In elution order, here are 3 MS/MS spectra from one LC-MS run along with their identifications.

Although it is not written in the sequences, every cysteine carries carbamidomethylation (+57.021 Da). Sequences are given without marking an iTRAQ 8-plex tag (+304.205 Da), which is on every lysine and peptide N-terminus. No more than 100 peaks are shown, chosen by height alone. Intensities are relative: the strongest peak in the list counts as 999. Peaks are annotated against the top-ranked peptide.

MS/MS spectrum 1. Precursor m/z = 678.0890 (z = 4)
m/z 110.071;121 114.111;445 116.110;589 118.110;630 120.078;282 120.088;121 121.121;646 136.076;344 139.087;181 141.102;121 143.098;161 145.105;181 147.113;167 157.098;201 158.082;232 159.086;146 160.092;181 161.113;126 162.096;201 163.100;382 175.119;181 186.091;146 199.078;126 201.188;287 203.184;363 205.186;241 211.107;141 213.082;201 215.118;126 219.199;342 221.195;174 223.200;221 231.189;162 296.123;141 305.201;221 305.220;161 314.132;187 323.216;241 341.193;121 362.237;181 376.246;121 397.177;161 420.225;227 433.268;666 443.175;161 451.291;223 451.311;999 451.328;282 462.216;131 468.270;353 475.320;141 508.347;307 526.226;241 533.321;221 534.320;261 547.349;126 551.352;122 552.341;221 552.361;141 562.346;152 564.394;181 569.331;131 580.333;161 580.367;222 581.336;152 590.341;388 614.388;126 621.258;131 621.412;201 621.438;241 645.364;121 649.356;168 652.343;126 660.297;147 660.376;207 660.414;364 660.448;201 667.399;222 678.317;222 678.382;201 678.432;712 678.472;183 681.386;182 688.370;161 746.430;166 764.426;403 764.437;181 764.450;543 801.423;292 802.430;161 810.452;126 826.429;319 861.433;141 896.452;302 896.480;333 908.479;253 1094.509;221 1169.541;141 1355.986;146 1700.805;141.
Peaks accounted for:
m/z 451.311: y1
m/z 552.361: y2
m/z 667.399: y3
m/z 764.450: y4
m/z 433.268: b1
m/z 580.333: b2
m/z 681.386: b3
m/z 896.480: b5
m/z 746.430: y4-H2O
m/z 552.341: a2
m/z 114.111: reporter ion
m/z 116.110: reporter ion
m/z 118.110: reporter ion
m/z 121.121: reporter ion
Assignment: QFTQSPDTETSANSFPDTK
Reliability: good
Modified residues: only the fixed ones | Calculated monoisotopic mass: 2708.3391 Da | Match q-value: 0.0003 | Order not fixed by the main ion series: Q4-S5, P6-F15

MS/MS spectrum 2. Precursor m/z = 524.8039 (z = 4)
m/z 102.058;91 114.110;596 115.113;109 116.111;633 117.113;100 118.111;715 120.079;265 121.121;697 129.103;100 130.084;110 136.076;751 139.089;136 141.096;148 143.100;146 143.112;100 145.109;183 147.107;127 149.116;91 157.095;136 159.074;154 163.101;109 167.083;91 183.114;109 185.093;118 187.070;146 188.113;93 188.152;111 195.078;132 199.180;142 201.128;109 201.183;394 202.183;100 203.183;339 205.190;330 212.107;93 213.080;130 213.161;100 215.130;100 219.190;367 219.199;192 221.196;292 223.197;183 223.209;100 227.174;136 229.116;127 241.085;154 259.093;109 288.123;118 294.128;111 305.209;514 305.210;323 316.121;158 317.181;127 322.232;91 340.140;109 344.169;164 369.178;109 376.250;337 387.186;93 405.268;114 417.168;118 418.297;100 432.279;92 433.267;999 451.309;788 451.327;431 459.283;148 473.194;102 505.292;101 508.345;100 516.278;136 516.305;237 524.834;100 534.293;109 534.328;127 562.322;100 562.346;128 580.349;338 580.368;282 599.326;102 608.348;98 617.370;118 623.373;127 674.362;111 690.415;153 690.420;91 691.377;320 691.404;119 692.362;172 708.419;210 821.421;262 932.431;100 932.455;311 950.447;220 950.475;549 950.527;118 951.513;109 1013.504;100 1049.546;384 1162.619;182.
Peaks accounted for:
m/z 451.327: y1
m/z 580.368: y2
m/z 708.419: y3
m/z 433.267: b1
m/z 534.328: b2
m/z 821.421: b5
m/z 950.475: b6
m/z 1049.546: b7
m/z 1162.619: b8
m/z 562.346: y2-H2O
m/z 690.415: y3-H2O
m/z 691.404: y3-NH3
m/z 459.283: y5-NH3²⁺
m/z 516.305: b2-H2O
m/z 932.455: b6-H2O
m/z 114.110: reporter ion
m/z 115.113: reporter ion
m/z 116.111: reporter ion
m/z 117.113: reporter ion
m/z 118.111: reporter ion
m/z 121.121: reporter ion
Assignment: QTTGEEVLLIQEK
Reliability: firm
Modified residues: only the fixed ones | Calculated monoisotopic mass: 2095.1986 Da | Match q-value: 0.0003 | Order not fixed by the main ion series: T3-E5

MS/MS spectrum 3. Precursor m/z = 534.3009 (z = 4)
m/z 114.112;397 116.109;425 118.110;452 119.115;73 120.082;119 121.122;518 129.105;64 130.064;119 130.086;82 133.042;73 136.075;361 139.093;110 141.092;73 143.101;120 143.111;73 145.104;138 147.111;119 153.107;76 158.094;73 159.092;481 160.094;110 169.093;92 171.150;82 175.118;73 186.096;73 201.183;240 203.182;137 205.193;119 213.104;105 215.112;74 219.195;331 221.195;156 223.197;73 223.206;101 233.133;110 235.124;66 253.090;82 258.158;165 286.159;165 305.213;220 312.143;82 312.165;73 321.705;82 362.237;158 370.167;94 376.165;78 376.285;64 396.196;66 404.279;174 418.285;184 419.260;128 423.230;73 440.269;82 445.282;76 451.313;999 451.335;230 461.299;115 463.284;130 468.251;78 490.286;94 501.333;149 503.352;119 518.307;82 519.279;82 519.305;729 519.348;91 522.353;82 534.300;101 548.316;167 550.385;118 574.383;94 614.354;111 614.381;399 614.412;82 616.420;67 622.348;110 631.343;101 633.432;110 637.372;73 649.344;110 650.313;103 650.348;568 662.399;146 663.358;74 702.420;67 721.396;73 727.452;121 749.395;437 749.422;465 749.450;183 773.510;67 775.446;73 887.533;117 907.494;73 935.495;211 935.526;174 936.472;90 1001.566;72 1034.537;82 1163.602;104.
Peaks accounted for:
m/z 451.313: y1
m/z 614.381: y2
m/z 1001.566: y7
m/z 404.279: b1
m/z 519.305: b2
m/z 650.348: b3
m/z 749.422: b4
m/z 935.495: b5
m/z 376.285: a1
m/z 622.348: a3
m/z 907.494: a5
m/z 534.300: prec⁴⁺
m/z 136.075: imm. Y
m/z 159.092: imm. W
m/z 305.213: tag ion
m/z 114.112: reporter ion
m/z 116.109: reporter ion
m/z 118.110: reporter ion
m/z 119.115: reporter ion
m/z 121.122: reporter ion
m/z 160.094: imm. W iso1
Assignment: VDMVWVVGGSSVYK
Reliability: firm
Modified residues: only the fixed ones | Calculated monoisotopic mass: 2133.1754 Da | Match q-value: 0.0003 | Order not fixed by the main ion series: G8-V12

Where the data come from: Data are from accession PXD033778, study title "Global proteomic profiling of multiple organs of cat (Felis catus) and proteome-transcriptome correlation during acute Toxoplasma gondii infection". The sample under study is from Felis catus. The sample: time: 7 days post-infection. Digest: trypsin. Measurements were performed with TripleTOF 5600 as the instrument.